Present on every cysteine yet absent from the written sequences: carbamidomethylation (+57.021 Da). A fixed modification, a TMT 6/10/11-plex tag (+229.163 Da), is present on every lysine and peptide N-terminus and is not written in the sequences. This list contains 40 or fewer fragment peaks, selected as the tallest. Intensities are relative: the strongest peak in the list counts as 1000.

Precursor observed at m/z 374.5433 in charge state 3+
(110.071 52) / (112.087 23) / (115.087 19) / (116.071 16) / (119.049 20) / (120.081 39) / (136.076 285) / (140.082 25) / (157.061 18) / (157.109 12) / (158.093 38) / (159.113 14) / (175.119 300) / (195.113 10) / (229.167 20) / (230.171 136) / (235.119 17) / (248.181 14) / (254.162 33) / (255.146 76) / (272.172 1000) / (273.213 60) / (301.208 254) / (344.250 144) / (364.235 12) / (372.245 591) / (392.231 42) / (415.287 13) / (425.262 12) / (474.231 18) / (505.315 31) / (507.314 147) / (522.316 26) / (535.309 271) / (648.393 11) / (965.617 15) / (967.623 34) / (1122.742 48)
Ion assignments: 175.119 -> y1 +R | 272.172 -> y2 +P | 474.231 -> y4 +SD | 301.208 -> b1 +A | 372.245 -> b2 +A | 535.309 -> b3 +Y | 648.393 -> b4 +L | 157.109 -> y1-H2O | 158.093 -> y1-NH3 | 254.162 -> y2-H2O | 255.146 -> y2-NH3 | 273.213 -> a1 | 344.250 -> a2 | 507.314 -> a3 | 112.087 -> Imm-R-NH3 | 136.076 -> Imm-Y | 230.171 -> cleaved tag
Proposed peptide: AAYLSDPR
Match confidence: 99%
Not ruled out: none
Modified residues: only the fixed ones | Chemical formula: C47[13C]4H81N12[15N]O15 | Monoisotopic mass: 1120.6080 Da | Precursor error: +0.1 ppm | Intensity explained: 87% | Bond coverage: 6 of 7 | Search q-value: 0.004 | Neutral mass: 1120.608 Da | Stretches of unproven order: S5-D6

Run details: Organism of origin: Homo sapiens. Sample conditions: strain: iPSC line with NKX2-1 GFP and SFTPC tdTomato reporters; material: iPSC-derived alveolar epithelial type 2 cells; genotype: doxycycline-inducible KRAS G12D in AAVS1; extract: whole proteome; tmt mix: doxycycline vs vehicle. The peptides come from proteins digested with trypsin. Spectrometer: Q Exactive HF-X. Processing: isotope clusters collapsed and converted to charge 1; other peaks left as measured.